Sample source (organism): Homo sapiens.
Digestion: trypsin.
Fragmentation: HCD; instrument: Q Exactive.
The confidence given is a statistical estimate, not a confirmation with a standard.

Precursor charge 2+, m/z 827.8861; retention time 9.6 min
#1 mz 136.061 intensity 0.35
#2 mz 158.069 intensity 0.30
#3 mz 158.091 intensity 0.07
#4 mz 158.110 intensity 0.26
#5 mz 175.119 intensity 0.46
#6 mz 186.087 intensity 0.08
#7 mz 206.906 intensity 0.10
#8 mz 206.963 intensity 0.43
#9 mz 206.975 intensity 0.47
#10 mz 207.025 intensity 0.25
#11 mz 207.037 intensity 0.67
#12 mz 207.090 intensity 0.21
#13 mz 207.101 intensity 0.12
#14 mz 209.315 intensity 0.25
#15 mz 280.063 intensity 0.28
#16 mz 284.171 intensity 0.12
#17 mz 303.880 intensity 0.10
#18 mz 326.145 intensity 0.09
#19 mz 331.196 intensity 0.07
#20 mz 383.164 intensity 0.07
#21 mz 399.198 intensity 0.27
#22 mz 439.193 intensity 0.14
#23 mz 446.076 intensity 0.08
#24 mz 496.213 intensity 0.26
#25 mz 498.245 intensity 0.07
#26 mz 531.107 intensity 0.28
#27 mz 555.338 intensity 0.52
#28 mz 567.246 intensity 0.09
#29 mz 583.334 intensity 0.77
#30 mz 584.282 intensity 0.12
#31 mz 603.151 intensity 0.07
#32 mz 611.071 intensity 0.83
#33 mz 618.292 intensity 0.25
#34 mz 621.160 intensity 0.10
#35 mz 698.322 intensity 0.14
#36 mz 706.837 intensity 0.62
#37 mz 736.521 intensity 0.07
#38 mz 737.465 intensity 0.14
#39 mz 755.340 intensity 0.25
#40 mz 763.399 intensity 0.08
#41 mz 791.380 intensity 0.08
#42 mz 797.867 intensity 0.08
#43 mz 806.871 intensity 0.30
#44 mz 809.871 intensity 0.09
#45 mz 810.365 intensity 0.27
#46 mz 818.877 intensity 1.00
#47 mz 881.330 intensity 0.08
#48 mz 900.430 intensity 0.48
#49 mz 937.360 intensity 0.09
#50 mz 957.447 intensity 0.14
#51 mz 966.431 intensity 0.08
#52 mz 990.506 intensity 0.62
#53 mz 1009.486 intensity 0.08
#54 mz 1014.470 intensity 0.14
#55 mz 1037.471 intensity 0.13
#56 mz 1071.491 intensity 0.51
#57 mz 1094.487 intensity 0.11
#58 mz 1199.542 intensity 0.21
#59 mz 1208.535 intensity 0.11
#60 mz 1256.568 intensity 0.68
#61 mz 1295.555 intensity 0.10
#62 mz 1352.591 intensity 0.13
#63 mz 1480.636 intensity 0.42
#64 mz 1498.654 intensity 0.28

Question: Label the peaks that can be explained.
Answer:
mz,ion
175.119,y1
618.292,y7
900.430,y11
957.447,y12
1014.470,y13
1071.491,y14
1199.542,y16
1256.568,y17
706.837,y18(2+)
399.198,b3
584.282,b6
698.322,b8
755.340,b9
966.431,b12
1037.471,b13
1094.487,b14
1208.535,b16
1295.555,b17
1352.591,b18
1480.636,b19
158.091,y1-NH3
439.193,b4-NH3
496.213,b5-NH3
567.246,b6-NH3
818.877,precursor-H2O(2+)
186.087,int. GQ

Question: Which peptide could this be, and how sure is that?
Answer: (+42.01)-AERGGAGGGPGGAGGGSGQR
ID confidence: 99%

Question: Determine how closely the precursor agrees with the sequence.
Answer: Referenced to the computed m/z of 827.8857, the error is +0.5 ppm.